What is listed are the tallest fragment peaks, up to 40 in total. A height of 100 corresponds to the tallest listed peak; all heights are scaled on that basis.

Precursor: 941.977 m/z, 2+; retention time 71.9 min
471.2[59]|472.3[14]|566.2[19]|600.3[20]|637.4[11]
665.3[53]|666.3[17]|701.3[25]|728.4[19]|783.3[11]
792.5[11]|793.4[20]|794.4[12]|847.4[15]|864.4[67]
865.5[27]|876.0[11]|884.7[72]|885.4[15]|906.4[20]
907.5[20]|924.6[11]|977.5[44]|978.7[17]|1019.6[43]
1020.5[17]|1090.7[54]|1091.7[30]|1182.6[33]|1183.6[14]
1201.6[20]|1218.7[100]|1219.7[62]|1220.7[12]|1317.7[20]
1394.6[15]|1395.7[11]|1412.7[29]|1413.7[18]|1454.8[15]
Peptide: DGQQHVQLLYTEPGAAR
Reliability: near certain, 99%
Alternative assignments: n/a
Modifications: none; Monoisotopic mass: 1881.9333 Da; Matched intensity: 89%; Bond coverage: 10 of 16; Observed mass: 1881.939 Da; Order not fixed by the main ion series: G2-Q4, P13-R17
Peak assignments: 471.2 y5; 472.3 y5 iso1; 566.2 b5; 600.3 y6; 637.4 a6; 665.3 b6; 666.3 b6 iso1; 701.3 y7; 793.4 b7; 794.4 b7 iso1; 847.4 y8-NH3; 864.4 y8; 865.5 y8 iso1; 884.7 y16++; 906.4 b8; 977.5 y9; 978.7 y9 iso1; 1019.6 b9; 1020.5 b9 iso1; 1090.7 y10; 1091.7 y10 iso1; 1182.6 b10; 1183.6 b10 iso1; 1201.6 y11-NH3; 1218.7 y11; 1219.7 y11 iso1; 1317.7 y12; 1394.6 b12-H2O; 1412.7 b12; 1413.7 b12 iso1; 1454.8 y13

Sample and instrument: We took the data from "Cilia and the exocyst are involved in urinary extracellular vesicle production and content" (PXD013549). This sample is of Canis lupus familiaris origin. Conditions of this sample: strain: MDCK; material: extracellular vesicles from conditioned medium; medium: MEM with 5% exosome-depleted FBS; extract: ultracentrifugation pellet, tryptic digest. Proteins were cut into peptides with trypsin. The instrument was LTQ Orbitrap Elite. MS2 resolution: low (0.5 m/z tolerance).